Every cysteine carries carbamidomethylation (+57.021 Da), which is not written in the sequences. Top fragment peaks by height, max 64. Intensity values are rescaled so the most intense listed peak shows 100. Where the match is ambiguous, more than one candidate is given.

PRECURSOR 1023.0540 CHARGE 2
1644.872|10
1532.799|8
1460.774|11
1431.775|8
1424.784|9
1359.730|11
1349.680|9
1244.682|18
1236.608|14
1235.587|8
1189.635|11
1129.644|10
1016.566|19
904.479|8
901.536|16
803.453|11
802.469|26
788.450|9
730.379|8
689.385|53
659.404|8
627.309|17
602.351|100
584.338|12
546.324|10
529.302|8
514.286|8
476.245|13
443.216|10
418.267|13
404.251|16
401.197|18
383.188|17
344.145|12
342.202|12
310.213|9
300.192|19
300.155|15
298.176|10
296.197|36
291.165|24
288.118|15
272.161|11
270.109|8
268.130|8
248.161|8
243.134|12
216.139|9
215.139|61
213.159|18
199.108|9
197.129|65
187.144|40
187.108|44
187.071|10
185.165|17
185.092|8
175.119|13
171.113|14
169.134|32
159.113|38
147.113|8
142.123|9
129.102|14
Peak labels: 129.10 y1-H2O+, 147.11 y1+, 171.11 int. IG, 185.09 int. SP, 185.17 int. VL-CO, 187.07 int. GE, 187.14 a2+, 197.13 b2-H2O+, 199.11 int. PT, 213.16 int. VL, 215.14 b2+, 270.11 int. GET-H2O, 272.16 int. TIG, 288.12 int. GET, 291.17 y3+, 298.18 int. LSP, 300.16 int. IGE, 310.21 b3-H2O+, 344.15 int. DLD, 404.25 y4+, 443.22 int. VDLD, 514.29 b5+, 584.34 y6-H2O+, 602.35 y6+, 689.39 y7+, 802.47 y8+, 901.54 y9+, 1016.57 y10+, 1129.64 y11+, 1244.68 y12+
Interpretation: LTIGETSVDLDVLSPTLGSK [99%]
Formula: C89H153N21O33 | Calculated mass: 2044.0940 Da | Mass error: -0.3 ppm | Explained intensity: 58% | Bonds covered: 12 of 19 | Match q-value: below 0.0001 | Organism: Proteus mirabilis | Residues the ladder does not order: L1-T2, I3-E5, T6-V8, P15-T16, G18-S19
Probable co-eluting peptide: SVLTPVVISNMDEIQGLTK/2 at m/z 1022.55, with 187.11 b2+, 248.16 y2+, 300.19 b3+, 418.27 y4+, 546.32 y5+, 788.45 y7+, 1235.59 y11+

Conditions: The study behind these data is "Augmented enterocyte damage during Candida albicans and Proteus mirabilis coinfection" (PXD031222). The study covers Candida albicans and Proteus mirabilis HI4320. Conditions of this sample: strain: HI4320; medium: KBM cell culture medium; treatment: none (unconditioned medium); time: 5 h. Proteolysis was carried out with trypsin. Spectra were acquired on Q Exactive HF.